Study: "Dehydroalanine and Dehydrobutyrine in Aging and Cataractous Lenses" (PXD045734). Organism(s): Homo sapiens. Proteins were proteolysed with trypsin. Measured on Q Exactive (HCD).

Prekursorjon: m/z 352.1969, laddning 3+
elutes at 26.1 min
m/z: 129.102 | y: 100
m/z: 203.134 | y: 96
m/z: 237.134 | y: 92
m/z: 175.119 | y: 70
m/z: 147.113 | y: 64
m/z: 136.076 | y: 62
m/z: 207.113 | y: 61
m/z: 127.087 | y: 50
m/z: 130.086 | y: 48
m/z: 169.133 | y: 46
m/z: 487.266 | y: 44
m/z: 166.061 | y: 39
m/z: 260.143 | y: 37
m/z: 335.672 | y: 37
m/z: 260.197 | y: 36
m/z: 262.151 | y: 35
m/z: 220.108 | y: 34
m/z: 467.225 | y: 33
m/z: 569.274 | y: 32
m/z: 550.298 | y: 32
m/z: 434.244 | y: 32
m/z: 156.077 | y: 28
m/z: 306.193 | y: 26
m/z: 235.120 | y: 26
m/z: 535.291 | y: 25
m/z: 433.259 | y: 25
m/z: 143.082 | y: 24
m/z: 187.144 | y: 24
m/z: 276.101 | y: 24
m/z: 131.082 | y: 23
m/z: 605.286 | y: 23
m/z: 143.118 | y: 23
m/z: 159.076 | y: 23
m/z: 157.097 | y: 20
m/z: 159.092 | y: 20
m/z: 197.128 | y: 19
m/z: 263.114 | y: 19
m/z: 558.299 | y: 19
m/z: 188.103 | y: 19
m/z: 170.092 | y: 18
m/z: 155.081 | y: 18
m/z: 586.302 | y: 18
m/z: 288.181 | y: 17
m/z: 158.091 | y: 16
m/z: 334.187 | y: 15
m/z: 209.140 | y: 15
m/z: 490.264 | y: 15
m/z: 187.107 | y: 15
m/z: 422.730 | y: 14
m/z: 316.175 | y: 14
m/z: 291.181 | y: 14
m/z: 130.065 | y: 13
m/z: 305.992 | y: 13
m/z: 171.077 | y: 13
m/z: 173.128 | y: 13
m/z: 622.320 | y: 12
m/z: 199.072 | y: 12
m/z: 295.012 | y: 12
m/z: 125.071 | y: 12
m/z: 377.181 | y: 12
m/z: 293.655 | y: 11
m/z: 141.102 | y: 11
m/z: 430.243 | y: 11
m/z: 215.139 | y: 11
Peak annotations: 147.11 y1 +K, 434.24 y3 +M[Carbamidomethyl]V, 535.29 y4 +T, 622.32 y5 +S, 237.13 b2 +VH, 334.19 b3 +P, 433.26 b4 +V, 129.10 y1-H2O, 130.09 y1-NH3, 316.18 b3-H2O, 209.14 a2, 306.19 a3
Rank 1: VHPVSTM[Carbamidomethyl]VK
P(correct): 75%
Other candidates: none of these - 25%